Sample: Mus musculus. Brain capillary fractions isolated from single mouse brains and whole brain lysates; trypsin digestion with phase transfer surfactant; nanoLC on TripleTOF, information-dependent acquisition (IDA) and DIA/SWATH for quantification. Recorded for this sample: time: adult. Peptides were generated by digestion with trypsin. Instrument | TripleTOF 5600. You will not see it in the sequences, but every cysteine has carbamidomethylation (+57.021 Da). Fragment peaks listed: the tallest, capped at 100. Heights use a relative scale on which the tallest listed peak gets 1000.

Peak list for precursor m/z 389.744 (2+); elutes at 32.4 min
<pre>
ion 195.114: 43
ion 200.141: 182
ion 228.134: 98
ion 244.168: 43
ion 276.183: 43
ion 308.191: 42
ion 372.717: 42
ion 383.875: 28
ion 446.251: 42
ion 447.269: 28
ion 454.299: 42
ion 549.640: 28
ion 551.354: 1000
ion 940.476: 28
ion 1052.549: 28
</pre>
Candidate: NLPPLPK
Certainty: 90%
Formula: C37H63N9O9 | From protein: Inter-alpha-trypsin inhibitor heavy chain H5 (Itih5, Q8BJD1) | Order not fixed by the main ion series: N1-L2, P4-L5, P6-K7
Peak identities: 244.168 y_2 +PK, 454.299 y_4 +PL, 551.354 y_5 +P, 276.183 y_5++, 228.134 b_2 +NL, 200.141 a_2, 195.114 internal PP